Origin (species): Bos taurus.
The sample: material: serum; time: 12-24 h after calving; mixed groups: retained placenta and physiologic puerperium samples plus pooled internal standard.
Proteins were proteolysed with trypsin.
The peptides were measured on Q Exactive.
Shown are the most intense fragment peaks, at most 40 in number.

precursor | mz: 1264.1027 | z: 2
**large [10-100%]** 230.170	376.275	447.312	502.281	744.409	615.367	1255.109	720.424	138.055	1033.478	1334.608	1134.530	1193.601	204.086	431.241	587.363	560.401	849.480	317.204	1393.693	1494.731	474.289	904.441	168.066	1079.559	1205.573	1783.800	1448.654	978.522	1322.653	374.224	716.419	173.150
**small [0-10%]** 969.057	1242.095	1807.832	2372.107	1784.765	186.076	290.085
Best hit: (+229.16)-SGGAIEC(+57.02)ETAENTEEC(+57.02)IAK(+229.16) (high)
Calculated mass: 2526.1984 Da
Cleavages seen: 18 of 18
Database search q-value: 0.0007
From protein: Serotransferrin (TF, Q29443)
Position in protein: 384-402
Protein's organism: Bos taurus
Neutral mass: 2526.191 Da
Peptide ends: one end was not made by the enzyme
Ion assignments: 230.170: cleaved tag; 317.204: b1+; 374.224: b2+; 376.275: y1+; 431.241: b3+; 447.312: y2+; 474.289: a4+; 502.281: b4+; 560.401: y3+; 615.367: b5+; 716.419: a6+; 720.424: y4+; 744.409: b6+; 849.480: y5+; 904.441: b7+; 978.522: y6+; 1033.478: b8+; 1079.559: y7+; 1134.530: b9+; 1193.601: y8+; 1205.573: b10+; 1255.109: parent-H2O++; 1322.653: y9+; 1334.608: b11+; 1393.693: y10+; 1448.654: b12+; 1494.731: y11+; 1783.800: y13+